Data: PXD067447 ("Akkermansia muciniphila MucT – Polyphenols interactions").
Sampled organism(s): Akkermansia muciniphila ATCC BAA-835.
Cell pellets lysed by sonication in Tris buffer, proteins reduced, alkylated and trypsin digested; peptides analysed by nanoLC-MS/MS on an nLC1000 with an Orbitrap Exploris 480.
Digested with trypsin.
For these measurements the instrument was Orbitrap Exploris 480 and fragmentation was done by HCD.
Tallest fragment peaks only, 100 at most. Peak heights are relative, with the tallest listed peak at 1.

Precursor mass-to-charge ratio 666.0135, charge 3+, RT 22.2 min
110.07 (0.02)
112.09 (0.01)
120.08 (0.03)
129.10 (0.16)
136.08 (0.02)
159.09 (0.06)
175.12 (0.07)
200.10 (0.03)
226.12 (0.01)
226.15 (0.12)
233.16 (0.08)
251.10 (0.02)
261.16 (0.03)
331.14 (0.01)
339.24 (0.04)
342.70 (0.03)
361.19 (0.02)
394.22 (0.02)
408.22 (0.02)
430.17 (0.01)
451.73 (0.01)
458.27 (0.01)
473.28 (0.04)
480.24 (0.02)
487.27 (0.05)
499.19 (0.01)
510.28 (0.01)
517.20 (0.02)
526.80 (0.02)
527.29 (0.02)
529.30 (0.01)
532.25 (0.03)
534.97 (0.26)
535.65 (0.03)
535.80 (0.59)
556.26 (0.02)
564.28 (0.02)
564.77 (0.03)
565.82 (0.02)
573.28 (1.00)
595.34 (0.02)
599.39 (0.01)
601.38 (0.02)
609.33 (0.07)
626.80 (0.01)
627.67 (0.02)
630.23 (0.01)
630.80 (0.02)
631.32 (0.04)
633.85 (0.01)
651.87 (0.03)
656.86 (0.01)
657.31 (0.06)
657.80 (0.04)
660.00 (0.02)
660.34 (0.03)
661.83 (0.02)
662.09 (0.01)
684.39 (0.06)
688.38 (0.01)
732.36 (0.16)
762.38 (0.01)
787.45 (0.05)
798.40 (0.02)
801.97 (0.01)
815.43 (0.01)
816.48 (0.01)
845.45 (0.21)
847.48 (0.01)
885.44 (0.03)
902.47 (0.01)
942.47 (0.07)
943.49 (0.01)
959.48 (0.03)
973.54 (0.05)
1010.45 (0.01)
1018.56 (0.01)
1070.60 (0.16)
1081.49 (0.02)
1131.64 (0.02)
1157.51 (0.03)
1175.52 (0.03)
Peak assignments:
175.12: y1
473.28: y5
601.38: y6
787.45: y8
394.22: y8^2+
458.27: y9^2+
801.97: y15^2+
534.97: y15^3+
627.67: y17^3+
1010.45: b8
1081.49: b9
762.38: b13^2+
532.25: b9-H2O^2+
902.47: b17-H2O^2+
251.10: a2
660.00: parent-H2O^3+
660.34: parent-NH3^3+
112.09: immonium R-NH3
136.08: immonium Y
Proposed sequence: DYDPRSYLAKGEKGVAAR
Assignment confidence: 0.90
Formula: C87H138N26O28 | Error: +0.6 ppm | Cleavages seen: 8 of 17 | Taxon: Akkermansia muciniphila | Order taken from the database: Y2-D3, P4-L8, G11-E12, G14-A17
Probably co-isolated: LFPKITVNNER (2+, m/z 665.88): b2 261.16, b5 599.39, y5 631.32, y6 732.36, y7 845.45, y8 973.54, y9 1070.60